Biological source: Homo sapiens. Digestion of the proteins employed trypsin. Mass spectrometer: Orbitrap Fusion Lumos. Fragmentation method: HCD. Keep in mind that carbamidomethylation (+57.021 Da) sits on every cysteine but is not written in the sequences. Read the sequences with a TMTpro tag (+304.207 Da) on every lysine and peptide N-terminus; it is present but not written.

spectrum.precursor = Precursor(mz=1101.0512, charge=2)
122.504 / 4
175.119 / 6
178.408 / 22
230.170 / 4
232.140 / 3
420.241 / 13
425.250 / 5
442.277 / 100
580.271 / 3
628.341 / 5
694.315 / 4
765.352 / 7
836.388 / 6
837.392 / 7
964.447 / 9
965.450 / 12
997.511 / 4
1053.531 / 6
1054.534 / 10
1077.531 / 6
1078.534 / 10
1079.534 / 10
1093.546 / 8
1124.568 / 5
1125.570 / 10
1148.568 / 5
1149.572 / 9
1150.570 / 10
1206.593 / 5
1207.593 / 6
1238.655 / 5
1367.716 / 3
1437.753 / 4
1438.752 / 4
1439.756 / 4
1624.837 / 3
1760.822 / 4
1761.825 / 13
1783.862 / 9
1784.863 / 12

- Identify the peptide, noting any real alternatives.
  DCGGAAQLAGPAAEADPLGR 99%

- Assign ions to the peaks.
  442.277 (y4+) | 420.241 (b1+) | 964.447 (b7+) | 765.352 (b5+) | 1053.531 (y11+) | 836.388 (b6+) | 175.119 (y1+) | 1077.531 (b8+) | 425.250 (y4-NH3+) | 628.341 (y6+) | 1148.568 (b9+) | 1124.568 (y12+) | 694.315 (b4+) | 232.140 (y2+) | 580.271 (b2+)

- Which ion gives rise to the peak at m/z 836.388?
  mz=836.388; ion=b6+; description=the first 6 residues (DCGGAA), charge 1+

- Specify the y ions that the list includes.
  y1, y2, y4, y6, y11 and y12.

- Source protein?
  E3 ubiquitin-protein ligase RNF114 (RNF114, Q9Y508), residues 7 to 26.

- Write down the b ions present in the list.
  b1, b2, b4, b5, b6, b7, b8 and b9.